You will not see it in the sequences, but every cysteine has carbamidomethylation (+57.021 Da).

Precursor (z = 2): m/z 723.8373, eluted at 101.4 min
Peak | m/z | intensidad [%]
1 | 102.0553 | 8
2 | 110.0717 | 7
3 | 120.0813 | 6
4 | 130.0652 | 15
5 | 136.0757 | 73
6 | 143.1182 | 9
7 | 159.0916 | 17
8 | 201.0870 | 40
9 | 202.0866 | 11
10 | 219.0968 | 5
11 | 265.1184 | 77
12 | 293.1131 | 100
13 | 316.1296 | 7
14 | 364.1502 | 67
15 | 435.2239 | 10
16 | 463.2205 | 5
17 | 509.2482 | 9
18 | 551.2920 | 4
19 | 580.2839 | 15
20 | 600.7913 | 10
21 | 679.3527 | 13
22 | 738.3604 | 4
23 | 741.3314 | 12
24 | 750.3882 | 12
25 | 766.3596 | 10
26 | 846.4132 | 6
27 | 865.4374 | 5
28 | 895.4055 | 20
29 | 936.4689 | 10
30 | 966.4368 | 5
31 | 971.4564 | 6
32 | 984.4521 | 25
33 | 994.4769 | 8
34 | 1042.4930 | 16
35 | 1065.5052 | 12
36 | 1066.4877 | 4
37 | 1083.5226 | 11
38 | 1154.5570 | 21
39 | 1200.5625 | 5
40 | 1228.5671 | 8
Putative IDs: {"YEAVGSVHQAWEA": "almost certain, 99%"}
Mods: none
Elemental formula: C65H91N17O21
Calculated mass: 1445.6575 Da
Intensity explained: 76%
Source protein: Methylthioribose-1-phosphate isomerase (MRI1, Q9BV20)
Taxon: Homo sapiens
Measured neutral mass: 1445.660 Da
Order taken from the database: Y1-E2, G5-V7, H8-Q9, E12-A13
Peak annotations: imm(E) = 102.0553, imm(H) = 110.0717, imm(Y) = 136.0757, imm(W) = 159.0916, y2-H2O = 201.0870, y2 = 219.0968, a2 = 265.1184, b2 = 293.1131, internal-WE = 316.1296, b3 = 364.1502, a4 = 435.2239, b4 = 463.2205, y6 = 741.3314, y9-H2O = 966.4368, b9 = 971.4564, y9 = 984.4521, b10 = 1042.4930, y10-H2O = 1065.5052, y10-NH3 = 1066.4877, y10 = 1083.5226, y11 = 1154.5570, b11 = 1228.5671

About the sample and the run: Sample species: Homo sapiens. Experimental condition: material: colorectal tissue, microdissected cells (FFPE); clinical group: cancer. The technique used to fragment the peptides was HCD.